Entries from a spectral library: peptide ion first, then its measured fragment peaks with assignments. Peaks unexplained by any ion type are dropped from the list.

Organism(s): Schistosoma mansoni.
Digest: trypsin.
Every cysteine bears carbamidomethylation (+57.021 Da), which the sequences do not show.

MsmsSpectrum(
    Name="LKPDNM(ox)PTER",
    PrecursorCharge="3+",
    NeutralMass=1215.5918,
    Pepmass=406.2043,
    moz=[84.080,86.097,102.055,112.087,175.119,242.187,304.163,327.130,474.165,484.253,485.243,502.261,551.281,568.306,699.346,814.368,878.361],
    h=[75,41,3,2,32,2,3,20,4,12,3,100,4,4,5,5,5],
    ion=["immonium K-NH3","immonium L/I","immonium E","immonium R-NH3","y1","b2","y2","PDN internal","PDNM(ox) internal","y4-H2O","y4-NH3","y4","b5-NH3","b5","y6-CH4SO","y7-CH4SO","y7"]
)
P(correct): 0.98

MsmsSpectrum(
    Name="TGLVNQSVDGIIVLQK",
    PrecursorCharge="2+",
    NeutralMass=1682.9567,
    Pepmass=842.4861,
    moz=[129.102,130.086,147.113,159.077,257.161,258.145,272.160,275.171,286.139,343.236,371.228,388.255,399.225,468.245,487.325,596.305,600.408,770.515,885.541,984.611,1071.641,1182.668,1199.699,1313.743],
    h=[18,12,25,21,11,34,100,16,10,12,15,39,13,13,49,10,34,40,43,29,74,13,12,40],
    ion=["y1-H2O","y1-NH3","y1","b2","y2-H2O","y2-NH3","b3","y2","DGI internal","a4","b4","y3","DGII internal","b5-NH3","y4","b6-NH3","y5","y7","y8","y9","y10","y11-NH3","y11","y12"]
)
P(correct): 0.99

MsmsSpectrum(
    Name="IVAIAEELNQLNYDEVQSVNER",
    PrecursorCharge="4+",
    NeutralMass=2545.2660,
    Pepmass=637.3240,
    moz=[175.118,185.129,185.165,201.124,211.108,213.160,228.134,229.117,245.078,250.119,278.113,284.197,304.164,355.233,408.142,418.206,517.276,597.358,604.306,715.339,732.363,960.471,1075.499,1352.609],
    h=[16,5,35,5,4,28,9,4,5,8,6,24,4,5,5,27,10,7,100,28,95,15,15,7],
    ion=["y1","AI internal","a2","EV-CO internal","EV-H2O internal","b2","LN internal","EV internal","DE internal","NY-CO internal","NY internal","b3","y2","VAIA internal","YDE internal","y3","y4","b6","y5","y6-NH3","y6","y8","y9","y11"]
)
P(correct): 0.98

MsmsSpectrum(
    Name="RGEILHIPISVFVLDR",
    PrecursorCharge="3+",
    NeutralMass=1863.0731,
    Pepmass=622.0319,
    moz=[175.119,280.166,298.176,315.176,456.254,541.347,569.341,599.352,649.372,678.406,706.400,791.493,819.479,835.466,948.554,1045.605],
    h=[64,7,7,8,14,20,100,6,17,33,92,34,11,51,17,95],
    ion=["y1","PIS-H2O internal","PIS internal","a3","b4","a5","b5","b11-H2O(2+)","y5","a6","b6","a7","b7","y7","y8","y9"]
)
P(correct): 0.99

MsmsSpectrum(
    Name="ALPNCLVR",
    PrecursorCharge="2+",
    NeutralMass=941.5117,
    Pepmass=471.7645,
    moz=[70.066,72.082,86.097,87.056,133.043,157.133,158.092,175.119,185.129,212.103,274.187,379.702,547.300,661.345,758.398],
    h=[56,14,100,11,4,21,3,25,4,5,7,2,10,21,25],
    ion=["immonium P","immonium V","immonium L/I","immonium N","immonium C(cam)","a2","y1-NH3","y1","b2","PN internal","y2","y6(2+)","y4","y5","y6"]
)
P(correct): 0.98